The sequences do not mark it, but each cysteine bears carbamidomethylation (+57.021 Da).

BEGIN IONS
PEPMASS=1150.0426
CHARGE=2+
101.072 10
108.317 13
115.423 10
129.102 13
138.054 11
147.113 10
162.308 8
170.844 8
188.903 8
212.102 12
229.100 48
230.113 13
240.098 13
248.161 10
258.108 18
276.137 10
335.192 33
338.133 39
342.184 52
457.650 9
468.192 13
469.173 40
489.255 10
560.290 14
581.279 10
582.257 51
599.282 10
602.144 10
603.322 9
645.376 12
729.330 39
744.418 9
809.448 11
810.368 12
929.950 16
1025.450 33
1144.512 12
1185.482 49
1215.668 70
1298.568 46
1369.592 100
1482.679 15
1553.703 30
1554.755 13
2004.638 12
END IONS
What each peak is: a1 = 101.07, y1-H2O = 129.10, y1 = 147.11, internal PM = 229.10, a2 = 230.11, b2-H2O = 240.10, y2 = 248.16, b2 = 258.11, y3 = 335.19, b3-NH3 = 338.13, internal PML = 342.18, b4-H2O = 468.19, b4-NH3 = 469.17, internal PMLFA = 560.29, b5-H2O = 581.28, b5-NH3 = 582.26, b5 = 599.28, b6-NH3 = 729.33, y7 = 810.37, y9 = 1025.45, y10 = 1185.48, y11 = 1298.57, y12 = 1369.59, y13 = 1482.68, y14 = 1553.70
Candidate: QEPMLFALAICSQCSDISTK
Confidence: 99%
Alternative assignments: nothing close
Modified residues: only the fixed ones
Molecular formula: C97H159N25O33S3
Error: +0.5 ppm
Explained intensity: 73%

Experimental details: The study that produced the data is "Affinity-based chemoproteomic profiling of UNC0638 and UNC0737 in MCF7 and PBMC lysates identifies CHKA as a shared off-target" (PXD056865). The specimen is from Homo sapiens. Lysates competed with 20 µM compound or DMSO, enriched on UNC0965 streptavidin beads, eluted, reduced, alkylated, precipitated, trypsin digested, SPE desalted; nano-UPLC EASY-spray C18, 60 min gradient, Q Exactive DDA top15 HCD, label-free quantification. Recorded for this sample: strain: peripheral blood mononuclear cells; material: whole cell lysate; extract: affinity pull-down on immobilised UNC0965 (biotinylated UNC0638). The peptides result from digestion with trypsin. Mass spectrometer: Q Exactive. Peaks come from MaxQuant's processed lists, in which most multiply charged fragments are given as 1+.